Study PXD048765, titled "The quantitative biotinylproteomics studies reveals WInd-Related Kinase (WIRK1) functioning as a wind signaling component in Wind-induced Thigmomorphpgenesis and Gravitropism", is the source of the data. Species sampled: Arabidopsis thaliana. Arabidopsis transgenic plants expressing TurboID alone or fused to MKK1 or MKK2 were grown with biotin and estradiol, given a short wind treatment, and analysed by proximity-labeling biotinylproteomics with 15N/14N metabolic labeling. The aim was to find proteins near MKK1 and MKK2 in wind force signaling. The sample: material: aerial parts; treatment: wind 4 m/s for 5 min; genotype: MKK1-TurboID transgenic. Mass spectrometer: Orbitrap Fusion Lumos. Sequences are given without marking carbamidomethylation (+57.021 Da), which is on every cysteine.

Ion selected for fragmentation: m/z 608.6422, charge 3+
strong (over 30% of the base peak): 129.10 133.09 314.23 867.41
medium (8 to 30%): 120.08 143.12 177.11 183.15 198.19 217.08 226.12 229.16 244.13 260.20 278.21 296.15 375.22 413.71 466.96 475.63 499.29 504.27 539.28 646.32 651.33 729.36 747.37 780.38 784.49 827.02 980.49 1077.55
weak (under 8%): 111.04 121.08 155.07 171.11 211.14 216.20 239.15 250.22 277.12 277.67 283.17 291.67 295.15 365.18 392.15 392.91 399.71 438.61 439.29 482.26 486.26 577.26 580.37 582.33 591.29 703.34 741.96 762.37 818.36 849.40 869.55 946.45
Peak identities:
F immonium	120.08
a2	143.12
b2	171.11
y2	260.20
b7-H2O^2+	365.18
y3	375.22
int. FED	392.15
b8-H2O^2+	413.71
b5-NH3	482.26
y4-H2O	486.26
b5	499.29
y4	504.27
y9^2+	539.28
b6-CH4SO	582.33
b6	646.32
y5	651.33
b7-H2O	729.36
b7	747.37
y6-H2O	762.37
y6	780.38
y7-H2O	849.40
y7	867.41
y8	980.49
y9	1077.55
Peptide: GLKEAM(ox)TPLSEFEDKL, secure
PTMs: oxidation on M6; Calculated monoisotopic mass: 1822.9023 Da; Precursor error: +1.4 ppm; Explained intensity: 39%; Cleavages seen: 11 of 15; Neutral mass: 1822.905 Da; Residues the ladder does not order: G1-L2, K3-A5, K15-L16